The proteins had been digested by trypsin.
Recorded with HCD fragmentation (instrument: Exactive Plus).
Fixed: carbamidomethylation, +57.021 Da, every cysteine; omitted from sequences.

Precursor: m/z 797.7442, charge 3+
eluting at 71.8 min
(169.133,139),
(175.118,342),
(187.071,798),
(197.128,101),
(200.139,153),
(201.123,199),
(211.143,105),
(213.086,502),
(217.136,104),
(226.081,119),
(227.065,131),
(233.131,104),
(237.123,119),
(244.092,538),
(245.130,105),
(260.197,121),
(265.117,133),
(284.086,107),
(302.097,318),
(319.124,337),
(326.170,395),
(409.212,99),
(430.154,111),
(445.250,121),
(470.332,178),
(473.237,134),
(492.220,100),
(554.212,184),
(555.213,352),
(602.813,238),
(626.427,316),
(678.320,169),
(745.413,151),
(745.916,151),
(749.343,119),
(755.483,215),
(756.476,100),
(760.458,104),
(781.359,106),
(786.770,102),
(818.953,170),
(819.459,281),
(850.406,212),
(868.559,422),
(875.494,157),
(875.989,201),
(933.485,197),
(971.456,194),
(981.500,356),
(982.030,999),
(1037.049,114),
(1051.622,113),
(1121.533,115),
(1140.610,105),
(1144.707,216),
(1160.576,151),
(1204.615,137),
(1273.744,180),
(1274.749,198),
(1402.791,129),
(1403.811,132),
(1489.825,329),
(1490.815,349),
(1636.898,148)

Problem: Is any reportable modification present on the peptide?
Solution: No, none.

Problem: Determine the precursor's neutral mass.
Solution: Multiplying (m/z − 1.00728) by 3 gives a neutral mass of 2390.211 Da.

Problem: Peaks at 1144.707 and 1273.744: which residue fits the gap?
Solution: It works out to 129.037, which fits glutamate (E) (residue mass 129.043).

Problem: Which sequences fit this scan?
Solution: GEDQPDLFSEEYLLERPLLK
Estimated confidence: very high
Other contenders: none

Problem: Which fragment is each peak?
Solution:
| m/z | ion |
|---|---|
| 187.071 | b2 |
| 260.197 | y2 |
| 284.086 | b3-18 |
| 302.097 | b3 |
| 326.170 | PDL internal |
| 430.154 | b4 |
| 470.332 | y4 |
| 473.237 | PDLF internal |
| 626.427 | y5 |
| 745.413 | y12^2+ |
| 745.916 | y12^2+ M+1 |
| 755.483 | y6 |
| 818.953 | y13^2+ |
| 819.459 | y13^2+ M+1 |
| 868.559 | y7 |
| 875.494 | y14^2+ |
| 875.989 | y14^2+ M+1 |
| 1037.049 | y17-17^2+ |
| 1144.707 | y9 |
| 1273.744 | y10 |
| 1274.749 | y10 M+1 |
| 1402.791 | y11 |
| 1489.825 | y12 |
| 1636.898 | y13 |